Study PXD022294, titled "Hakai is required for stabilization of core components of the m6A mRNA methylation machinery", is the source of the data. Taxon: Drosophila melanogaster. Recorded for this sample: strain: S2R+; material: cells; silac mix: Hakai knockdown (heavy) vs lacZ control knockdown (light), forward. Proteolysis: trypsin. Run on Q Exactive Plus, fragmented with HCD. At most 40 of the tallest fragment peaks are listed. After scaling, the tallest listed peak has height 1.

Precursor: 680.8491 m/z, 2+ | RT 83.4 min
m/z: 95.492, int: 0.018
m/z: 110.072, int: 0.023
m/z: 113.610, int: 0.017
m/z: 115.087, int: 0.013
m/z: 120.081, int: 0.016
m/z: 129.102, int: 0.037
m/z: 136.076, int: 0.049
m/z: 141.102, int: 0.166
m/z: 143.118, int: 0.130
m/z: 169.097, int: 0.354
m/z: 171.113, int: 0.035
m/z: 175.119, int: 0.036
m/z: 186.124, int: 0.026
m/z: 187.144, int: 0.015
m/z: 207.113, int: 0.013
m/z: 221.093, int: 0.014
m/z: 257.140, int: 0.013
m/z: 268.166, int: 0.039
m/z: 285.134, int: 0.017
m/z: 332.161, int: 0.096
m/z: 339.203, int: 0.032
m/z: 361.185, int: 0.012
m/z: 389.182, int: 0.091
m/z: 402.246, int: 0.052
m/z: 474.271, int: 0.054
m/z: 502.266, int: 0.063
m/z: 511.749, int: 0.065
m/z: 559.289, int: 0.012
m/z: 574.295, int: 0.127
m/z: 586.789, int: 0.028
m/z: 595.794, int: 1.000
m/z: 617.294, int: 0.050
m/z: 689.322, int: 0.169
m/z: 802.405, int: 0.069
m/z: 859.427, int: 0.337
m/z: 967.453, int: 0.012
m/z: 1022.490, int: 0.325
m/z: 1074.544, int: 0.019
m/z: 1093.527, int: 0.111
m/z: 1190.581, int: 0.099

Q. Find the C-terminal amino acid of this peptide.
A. Arginine (R)

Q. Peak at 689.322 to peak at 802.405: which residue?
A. A difference of 113.083 is observed; it matches leucine or isoleucine (L/I), residue mass 113.084.

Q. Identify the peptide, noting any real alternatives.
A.
- GIPAYGLDGDNIR, probability 99%

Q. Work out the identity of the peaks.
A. 175.119 [y(1)] | 402.246 [y(3)] | 574.295 [y(5)] | 689.322 [y(6)] | 802.405 [y(7)] | 859.427 [y(8)] | 1022.490 [y(9)] | 511.749 [y(9)^2] | 1093.527 [y(10)] | 1190.581 [y(11)] | 595.794 [y(11)^2] | 171.113 [b(2)] | 268.166 [b(3)] | 339.203 [b(4)] | 502.266 [b(5)] | 559.289 [b(6)] | 586.789 [y(11)-H2O^2] | 143.118 [a(2)] | 474.271 [a(5)] | 141.102 [internal PA-CO] | 169.097 [internal PA] | 221.093 [internal YG] | 332.161 [internal PAY] | 389.182 [internal PAYG] | 617.294 [internal PAYGLD] | 136.076 [imm. Y]

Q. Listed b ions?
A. b2, b3, b4, b5 and b6.

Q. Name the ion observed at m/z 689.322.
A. The ion y(6) accounts for m/z 689.322: the last 6 residues (DGDNIR), charge 1+.

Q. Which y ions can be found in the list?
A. y1, y3, y5, y6, y7, y8, y9, y10 and y11.

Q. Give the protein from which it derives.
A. RE15281p (Papss-RD, C9QP52), residues 157 to 169; number of other genes with the same peptide: 1.